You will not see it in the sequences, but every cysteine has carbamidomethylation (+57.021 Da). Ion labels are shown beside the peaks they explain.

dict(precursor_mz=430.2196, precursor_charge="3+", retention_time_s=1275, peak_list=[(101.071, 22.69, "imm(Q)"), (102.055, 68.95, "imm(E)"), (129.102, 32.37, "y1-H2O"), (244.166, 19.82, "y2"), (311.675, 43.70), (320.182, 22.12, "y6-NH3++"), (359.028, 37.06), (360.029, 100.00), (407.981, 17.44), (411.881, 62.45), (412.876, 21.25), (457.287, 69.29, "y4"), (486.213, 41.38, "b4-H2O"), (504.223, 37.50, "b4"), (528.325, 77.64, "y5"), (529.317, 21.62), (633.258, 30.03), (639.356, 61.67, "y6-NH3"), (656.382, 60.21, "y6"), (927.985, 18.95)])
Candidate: KCNTEQAGRPK (prob. 99%)
Modified residues: only the fixed ones; Theoretical neutral mass: 1287.6354 Da; Precursor mass error: +1.2 ppm; Explained intensity: 59%; Bonds covered: 5 of 10; Order not fixed by the main ion series: K1-T4, G8-R9, P10-K11

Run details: Protein digestion was performed with trypsin. Peptides were fragmented with HCD and the spectra were recorded on Q Exactive.